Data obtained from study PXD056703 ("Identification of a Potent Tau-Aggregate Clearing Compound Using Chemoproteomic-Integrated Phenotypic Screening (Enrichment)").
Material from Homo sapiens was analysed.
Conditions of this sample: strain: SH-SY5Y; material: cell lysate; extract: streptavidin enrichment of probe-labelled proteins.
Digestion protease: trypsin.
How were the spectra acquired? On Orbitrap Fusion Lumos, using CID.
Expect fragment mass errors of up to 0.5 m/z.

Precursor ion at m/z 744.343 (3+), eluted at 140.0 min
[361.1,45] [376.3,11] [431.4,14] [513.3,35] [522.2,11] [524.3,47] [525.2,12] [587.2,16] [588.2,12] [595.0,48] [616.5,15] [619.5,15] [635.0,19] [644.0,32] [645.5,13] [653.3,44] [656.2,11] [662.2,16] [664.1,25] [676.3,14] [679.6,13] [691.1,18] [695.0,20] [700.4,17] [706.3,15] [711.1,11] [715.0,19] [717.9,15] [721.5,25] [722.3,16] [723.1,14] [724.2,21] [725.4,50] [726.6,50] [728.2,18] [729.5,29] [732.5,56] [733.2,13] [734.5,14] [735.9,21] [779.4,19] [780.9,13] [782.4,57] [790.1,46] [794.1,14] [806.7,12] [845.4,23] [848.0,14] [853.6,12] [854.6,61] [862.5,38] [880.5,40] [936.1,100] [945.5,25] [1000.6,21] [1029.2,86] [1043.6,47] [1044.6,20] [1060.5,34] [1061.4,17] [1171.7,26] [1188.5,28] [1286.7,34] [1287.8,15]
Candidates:
1) [TMT6plex]-LSFSDTYQDYEEYWR [very high]
Formula: C100[13C]4H140N21[15N]O33
Calculated mass: 2230.0058 Da
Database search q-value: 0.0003
Species: Homo sapiens
Neutral mass: 2230.007 Da
Residues whose order the peaks leave open: L1-D5
What each peak is: {"361.1": "y2", "513.3": "b7-H2O(2+)", "524.3": "y3", "525.2": "y3 M+1", "595.0": "y8(2+)", "635.0": "b9-H2O(2+)", "644.0": "b9(2+)", "653.3": "y4", "676.3": "y9(2+)", "725.4": "b10(2+)", "779.4": "b5", "780.9": "b11-H2O(2+)", "782.4": "y5", "790.1": "b11(2+)", "845.4": "b12-H2O(2+)", "854.6": "b12(2+)", "862.5": "b6-H2O", "880.5": "b6", "936.1": "b13(2+)", "945.5": "y6", "1029.2": "b14(2+)", "1043.6": "b7", "1044.6": "b7 M+1", "1060.5": "y7", "1061.4": "y7 M+1", "1171.7": "b8", "1188.5": "y8", "1286.7": "b9", "1287.8": "b9 M+1"}